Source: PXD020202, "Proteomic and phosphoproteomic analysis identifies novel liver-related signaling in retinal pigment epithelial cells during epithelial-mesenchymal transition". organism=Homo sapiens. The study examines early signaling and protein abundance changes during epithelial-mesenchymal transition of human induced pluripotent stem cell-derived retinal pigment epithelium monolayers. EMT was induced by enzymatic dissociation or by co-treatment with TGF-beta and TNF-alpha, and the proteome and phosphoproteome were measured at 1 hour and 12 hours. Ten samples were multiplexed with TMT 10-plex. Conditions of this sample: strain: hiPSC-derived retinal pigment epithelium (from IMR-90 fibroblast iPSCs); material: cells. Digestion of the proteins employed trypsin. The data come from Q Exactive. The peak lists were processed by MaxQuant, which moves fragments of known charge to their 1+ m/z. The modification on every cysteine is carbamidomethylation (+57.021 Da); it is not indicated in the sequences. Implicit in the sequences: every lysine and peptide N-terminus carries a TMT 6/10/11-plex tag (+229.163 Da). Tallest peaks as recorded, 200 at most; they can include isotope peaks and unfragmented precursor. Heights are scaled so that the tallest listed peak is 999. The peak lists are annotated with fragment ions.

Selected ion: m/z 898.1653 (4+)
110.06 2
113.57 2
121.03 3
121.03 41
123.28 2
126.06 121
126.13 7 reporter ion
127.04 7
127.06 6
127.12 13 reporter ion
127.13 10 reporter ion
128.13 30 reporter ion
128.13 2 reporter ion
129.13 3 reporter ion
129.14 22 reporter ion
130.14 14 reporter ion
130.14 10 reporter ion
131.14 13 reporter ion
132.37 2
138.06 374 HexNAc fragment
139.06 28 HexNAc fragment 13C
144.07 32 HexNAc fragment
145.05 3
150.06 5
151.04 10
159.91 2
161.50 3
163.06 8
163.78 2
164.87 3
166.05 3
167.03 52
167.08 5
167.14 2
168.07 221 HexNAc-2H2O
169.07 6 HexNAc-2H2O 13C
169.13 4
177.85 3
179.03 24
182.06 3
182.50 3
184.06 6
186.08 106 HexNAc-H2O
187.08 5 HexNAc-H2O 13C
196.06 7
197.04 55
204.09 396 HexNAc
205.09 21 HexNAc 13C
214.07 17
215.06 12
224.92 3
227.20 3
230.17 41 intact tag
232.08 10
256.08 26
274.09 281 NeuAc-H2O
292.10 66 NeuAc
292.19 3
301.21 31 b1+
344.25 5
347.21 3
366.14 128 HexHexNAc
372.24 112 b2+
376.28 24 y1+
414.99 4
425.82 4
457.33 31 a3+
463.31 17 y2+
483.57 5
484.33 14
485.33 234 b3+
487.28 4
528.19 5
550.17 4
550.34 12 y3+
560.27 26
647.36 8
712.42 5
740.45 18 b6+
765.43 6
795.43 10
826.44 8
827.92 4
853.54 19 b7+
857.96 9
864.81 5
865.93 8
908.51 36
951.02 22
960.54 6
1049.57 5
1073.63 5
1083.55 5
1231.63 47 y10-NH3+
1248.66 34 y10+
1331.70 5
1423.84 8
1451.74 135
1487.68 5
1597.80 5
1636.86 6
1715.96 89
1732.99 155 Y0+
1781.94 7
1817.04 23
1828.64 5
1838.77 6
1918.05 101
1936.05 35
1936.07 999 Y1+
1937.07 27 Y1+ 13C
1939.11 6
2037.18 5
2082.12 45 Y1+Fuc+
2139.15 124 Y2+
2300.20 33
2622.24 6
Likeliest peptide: AAIPSALDTN[+1856.6556]SSK (probable, 90%)
Mods: an N-glycan of composition HexNAc3Hex5Fuc1NeuAc1 on N10
Calculated mass: 3588.6328 Da
Source protein: Galectin-3-binding protein (LGALS3BP, Q08380)
Residues: 542-554
Organism: Homo sapiens
Observed mass: 3588.632 Da
Residues whose order the peaks leave open: P4-A6, D8-N10